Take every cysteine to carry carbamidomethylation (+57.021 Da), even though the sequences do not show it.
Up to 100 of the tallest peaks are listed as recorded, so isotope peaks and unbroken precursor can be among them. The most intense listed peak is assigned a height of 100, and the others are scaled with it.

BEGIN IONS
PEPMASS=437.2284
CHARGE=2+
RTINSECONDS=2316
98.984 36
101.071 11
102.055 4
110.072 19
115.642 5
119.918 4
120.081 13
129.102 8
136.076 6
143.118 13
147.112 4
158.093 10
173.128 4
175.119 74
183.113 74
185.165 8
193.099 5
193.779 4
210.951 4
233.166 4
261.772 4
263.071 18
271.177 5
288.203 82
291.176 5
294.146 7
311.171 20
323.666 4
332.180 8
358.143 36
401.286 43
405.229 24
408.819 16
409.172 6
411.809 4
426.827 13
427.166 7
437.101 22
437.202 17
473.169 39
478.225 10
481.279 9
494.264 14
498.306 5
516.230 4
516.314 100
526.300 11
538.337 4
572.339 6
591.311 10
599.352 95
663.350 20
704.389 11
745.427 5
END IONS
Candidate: MEPDIIR (75%)
Measured neutral mass: 872.442 Da
Assigned peaks:
* 102.055 = E immonium
* 158.093 = y1-NH3
* 175.119 = y1
* 271.177 = y2-NH3
* 288.203 = y2
* 358.143 = b3
* 401.286 = y3
* 473.169 = b4
* 498.306 = y4-H2O
* 516.314 = y4

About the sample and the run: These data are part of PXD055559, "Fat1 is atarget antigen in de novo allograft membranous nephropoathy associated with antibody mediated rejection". The sample is from Homo sapiens. The sample: material: kidney allograft glomeruli (laser-microdissected, FFPE). Protease for the digest: trypsin. Instrument used: Q Exactive.